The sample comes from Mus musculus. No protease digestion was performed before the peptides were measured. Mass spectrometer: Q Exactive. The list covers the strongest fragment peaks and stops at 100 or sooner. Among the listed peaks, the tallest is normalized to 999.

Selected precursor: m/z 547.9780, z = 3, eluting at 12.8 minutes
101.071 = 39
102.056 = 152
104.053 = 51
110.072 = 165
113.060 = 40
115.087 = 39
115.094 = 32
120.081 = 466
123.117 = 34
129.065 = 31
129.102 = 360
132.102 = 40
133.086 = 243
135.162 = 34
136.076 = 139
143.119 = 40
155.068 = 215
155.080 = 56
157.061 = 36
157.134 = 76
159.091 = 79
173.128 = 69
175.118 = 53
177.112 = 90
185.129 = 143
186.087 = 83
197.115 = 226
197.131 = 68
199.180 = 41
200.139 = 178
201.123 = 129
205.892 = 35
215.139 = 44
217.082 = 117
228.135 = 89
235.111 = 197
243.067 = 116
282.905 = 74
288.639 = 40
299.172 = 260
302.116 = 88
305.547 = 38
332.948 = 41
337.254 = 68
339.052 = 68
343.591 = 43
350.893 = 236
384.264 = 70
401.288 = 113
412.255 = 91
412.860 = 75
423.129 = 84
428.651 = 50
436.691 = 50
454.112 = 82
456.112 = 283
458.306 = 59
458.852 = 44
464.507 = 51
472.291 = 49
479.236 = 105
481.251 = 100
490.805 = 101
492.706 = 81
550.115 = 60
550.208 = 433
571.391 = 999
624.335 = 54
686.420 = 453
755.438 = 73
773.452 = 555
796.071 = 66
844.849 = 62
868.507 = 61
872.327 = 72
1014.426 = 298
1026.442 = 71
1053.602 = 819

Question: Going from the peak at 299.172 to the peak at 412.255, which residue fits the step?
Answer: The residue matching the gap of 113.083 is leucine or isoleucine (L/I), residue mass 113.084.

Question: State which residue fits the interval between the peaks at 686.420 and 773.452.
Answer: The spacing comes out at 87.032. That corresponds to serine (S), residue mass 87.032.

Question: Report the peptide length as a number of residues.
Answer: Number of residues: 15.

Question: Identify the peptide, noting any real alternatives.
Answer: IANLQTDLSDGLRLI, probability 0.99

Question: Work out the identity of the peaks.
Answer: 101.071 = Imm-Q; 132.102 = y1; 157.134 = a2; 185.129 = b2; 299.172 = b3; 384.264 = y3-NH3; 401.288 = y3; 412.255 = b4; 571.391 = y5; 624.335 = b6-NH3; 686.420 = y6; 755.438 = y7-H2O; 773.452 = y7

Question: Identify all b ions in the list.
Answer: b2, b3 and b4.

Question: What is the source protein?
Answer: Filamin-A (Flna, Q8BTM8), residues 64 to 78.

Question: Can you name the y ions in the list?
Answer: y1, y3, y5, y6 and y7.